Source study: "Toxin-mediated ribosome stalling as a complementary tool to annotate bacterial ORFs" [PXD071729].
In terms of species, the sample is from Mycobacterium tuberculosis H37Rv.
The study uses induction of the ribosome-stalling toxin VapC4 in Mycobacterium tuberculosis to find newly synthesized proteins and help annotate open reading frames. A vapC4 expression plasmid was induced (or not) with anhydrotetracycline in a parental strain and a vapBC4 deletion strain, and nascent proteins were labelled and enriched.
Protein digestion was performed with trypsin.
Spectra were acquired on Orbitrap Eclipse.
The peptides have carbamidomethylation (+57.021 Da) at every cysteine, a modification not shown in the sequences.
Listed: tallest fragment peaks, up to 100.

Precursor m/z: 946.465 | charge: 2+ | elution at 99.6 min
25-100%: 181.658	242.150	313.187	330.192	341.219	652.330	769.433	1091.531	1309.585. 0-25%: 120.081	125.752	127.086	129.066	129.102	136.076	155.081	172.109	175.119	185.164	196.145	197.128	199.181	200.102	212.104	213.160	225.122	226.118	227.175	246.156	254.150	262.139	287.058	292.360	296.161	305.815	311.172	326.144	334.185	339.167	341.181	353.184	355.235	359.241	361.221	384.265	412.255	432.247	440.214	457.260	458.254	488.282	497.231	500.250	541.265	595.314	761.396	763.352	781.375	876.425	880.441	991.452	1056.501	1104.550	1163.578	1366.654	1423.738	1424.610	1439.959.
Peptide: IIQIDGNFDDCLELAR
Estimated probability: 0.99
Chemical formula: C81H130N22O28S
Species: Mycobacterium tuberculosis
Precursor neutral mass: 1890.915 Da
Order not fixed by the main ion series: G6-F8, C11-L12
Labelled peaks: y11 = 1309.585, y6 = 761.396, y12 = 1424.610, y1 = 175.119, y7 = 876.425, a2 = 199.181, y3 = 359.241, y8 = 991.452, b3 = 355.235, F immonium = 120.081, b2 = 227.175, y4 = 488.282, y2 = 246.156
Probable co-eluting peptide: VLQAIGFAPNVEGYGLDK, 2+, precursor 946.00. Ions: b2 = 213.160, y2 = 262.139, b3 = 341.219, b4 = 412.255, y4 = 432.247, y5 = 595.314, y6 = 652.330, y7 = 781.375, y8 = 880.441, y10 = 1091.531